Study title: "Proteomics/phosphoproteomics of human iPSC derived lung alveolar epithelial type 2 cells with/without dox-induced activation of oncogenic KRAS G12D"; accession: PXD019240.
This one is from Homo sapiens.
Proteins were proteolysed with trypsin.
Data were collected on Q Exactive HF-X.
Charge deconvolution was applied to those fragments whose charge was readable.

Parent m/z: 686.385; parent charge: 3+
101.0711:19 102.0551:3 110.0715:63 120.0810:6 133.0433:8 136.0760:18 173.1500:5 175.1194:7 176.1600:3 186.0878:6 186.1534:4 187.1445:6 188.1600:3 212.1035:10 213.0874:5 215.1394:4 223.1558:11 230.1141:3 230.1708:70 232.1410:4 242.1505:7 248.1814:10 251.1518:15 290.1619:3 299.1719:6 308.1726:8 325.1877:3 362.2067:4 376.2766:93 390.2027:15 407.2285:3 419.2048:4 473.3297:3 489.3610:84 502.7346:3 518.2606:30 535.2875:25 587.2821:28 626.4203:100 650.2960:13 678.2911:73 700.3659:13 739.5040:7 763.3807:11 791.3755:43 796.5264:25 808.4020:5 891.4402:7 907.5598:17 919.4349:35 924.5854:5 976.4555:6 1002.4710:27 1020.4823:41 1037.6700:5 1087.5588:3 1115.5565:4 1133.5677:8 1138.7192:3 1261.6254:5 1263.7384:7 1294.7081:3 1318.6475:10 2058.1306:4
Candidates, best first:
#1 [TMT6plex]-C[Carbamidomethyl]QC[Carbamidomethyl]LQTLQGIHLK[TMT6plex] (prob. 0.99)
PTMs: a TMT 6/10/11-plex tag on the N-terminus, carbamidomethylation on C1, carbamidomethylation on C3 and a TMT 6/10/11-plex tag on K13
Elemental formula: C83[13C]8H155N23[15N]2O24S2
Share of listed intensity explained: 83%
Bond coverage: 12 of 12
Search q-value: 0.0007
Precursor neutral mass: 2056.133 Da
Order not shown by the fragments: none
Peak identities: 376.2766: y1, 489.3610: y2, 626.4203: y3, 739.5040: y4, 796.5264: y5, 924.5854: y6, 1037.6700: y7, 1138.7192: y8, 390.2027: b1, 518.2606: b2, 678.2911: b3, 791.3755: b4, 919.4349: b5, 1020.4823: b6, 1133.5677: b7, 1261.6254: b8, 1318.6475: b9, 907.5598: y6-NH3, 1002.4710: b6-H2O, 1115.5565: b7-H2O, 362.2067: a1, 650.2960: a3, 763.3807: a4, 891.4402: a5, 186.0878: int(QG), 187.1445: int(TL-CO), 212.1035: int(QT-H2O), 215.1394: int(TL), 223.1558: int(IH-CO), 230.1141: int(QT), 242.1505: int(LQ), 251.1518: int(IH), 299.1719: int(LQG), 308.1726: int(GIH), 101.0711: imm Q, 110.0715: imm H, 133.0433: imm C(cam), 230.1708: cleaved tag